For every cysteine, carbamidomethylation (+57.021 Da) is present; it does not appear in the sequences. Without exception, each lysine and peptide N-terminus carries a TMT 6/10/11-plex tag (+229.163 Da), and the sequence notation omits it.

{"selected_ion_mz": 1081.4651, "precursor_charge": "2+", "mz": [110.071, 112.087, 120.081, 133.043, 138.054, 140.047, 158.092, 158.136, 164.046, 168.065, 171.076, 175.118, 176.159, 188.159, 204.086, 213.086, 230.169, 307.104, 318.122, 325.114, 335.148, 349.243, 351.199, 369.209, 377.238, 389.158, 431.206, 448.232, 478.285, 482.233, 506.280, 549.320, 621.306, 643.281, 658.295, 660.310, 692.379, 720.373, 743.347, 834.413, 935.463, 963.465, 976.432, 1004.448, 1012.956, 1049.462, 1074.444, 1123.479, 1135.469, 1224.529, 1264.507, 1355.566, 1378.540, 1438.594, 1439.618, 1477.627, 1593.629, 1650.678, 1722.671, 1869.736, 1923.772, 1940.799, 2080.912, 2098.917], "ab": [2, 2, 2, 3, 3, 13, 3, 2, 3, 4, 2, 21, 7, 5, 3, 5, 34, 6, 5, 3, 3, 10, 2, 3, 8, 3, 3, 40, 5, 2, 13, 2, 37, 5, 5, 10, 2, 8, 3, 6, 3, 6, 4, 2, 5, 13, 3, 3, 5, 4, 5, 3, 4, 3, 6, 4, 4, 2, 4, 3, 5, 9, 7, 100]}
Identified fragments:
* 175.118 = y1 +R
* 335.148 = y2 +C
* 448.232 = y3 +L
* 660.310 = y5 +PD
* 377.238 = b1 +F
* 506.280 = b2 +E
* 621.306 = b3 +D
* 720.373 = b4 +V
* 834.413 = b5 +N
* 963.465 = b6 +E
* 1123.479 = b7 +C
* 1224.529 = b8 +T
* 1355.566 = b9 +M
* 158.092 = y1-NH3
* 318.122 = y2-NH3
* 431.206 = y3-NH3
* 643.281 = y5-NH3
* 743.347 = y6-CH4SO
* 1135.469 = y9-CH4SO
* 1264.507 = y10-CH4SO
* 1378.540 = y11-CH4SO
* 349.243 = a1
* 478.285 = a2
* 692.379 = a4
* 935.463 = a6
* 1049.462 = parent-CH4SO(2+)
* 112.087 = immonium R-NH3
* 120.081 = immonium F
* 133.043 = immonium C(cam)
* 230.169 = cleaved tag
Sequence: FEDVNECTMM[Oxidation]PDLCR, 80%; FEDVNECTM[Oxidation]MPDLCR, 15%
Protein match: Uncharacterized protein (NEMVEDRAFT_v1g212, A7SBZ1); Precursor neutral mass: 2160.916 Da

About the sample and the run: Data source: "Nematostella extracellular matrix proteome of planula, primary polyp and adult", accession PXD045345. The sample analysed here came from Nematostella vectensis. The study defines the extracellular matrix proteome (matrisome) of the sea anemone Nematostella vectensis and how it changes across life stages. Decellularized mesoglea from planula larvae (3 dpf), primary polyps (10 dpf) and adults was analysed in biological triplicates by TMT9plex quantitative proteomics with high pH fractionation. The sample: material: decellularized mesoglea (extracellular matrix). Digest: trypsin. The instrument was Q Exactive.